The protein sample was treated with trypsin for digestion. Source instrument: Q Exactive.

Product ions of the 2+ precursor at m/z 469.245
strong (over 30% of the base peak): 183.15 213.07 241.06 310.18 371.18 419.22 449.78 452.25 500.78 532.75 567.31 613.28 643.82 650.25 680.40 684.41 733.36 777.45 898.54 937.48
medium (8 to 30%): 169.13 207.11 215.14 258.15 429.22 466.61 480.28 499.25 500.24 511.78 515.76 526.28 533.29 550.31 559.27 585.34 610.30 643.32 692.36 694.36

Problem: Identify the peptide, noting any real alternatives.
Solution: C[+57.0215]PISGIYK
Reliability: 99%

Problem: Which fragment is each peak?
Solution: internal ISG at 258.15 | y2+ at 310.18 | b3+ at 371.18 | y4+ at 480.28 | y5+ at 567.31 | b6-H2O+ at 610.30 | y6+ at 680.40 | y7+ at 777.45 | prec+ at 937.48

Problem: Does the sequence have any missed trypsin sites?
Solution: No, none.

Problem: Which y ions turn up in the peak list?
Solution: y2, y4, y5, y6 and y7.

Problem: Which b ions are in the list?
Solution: b3.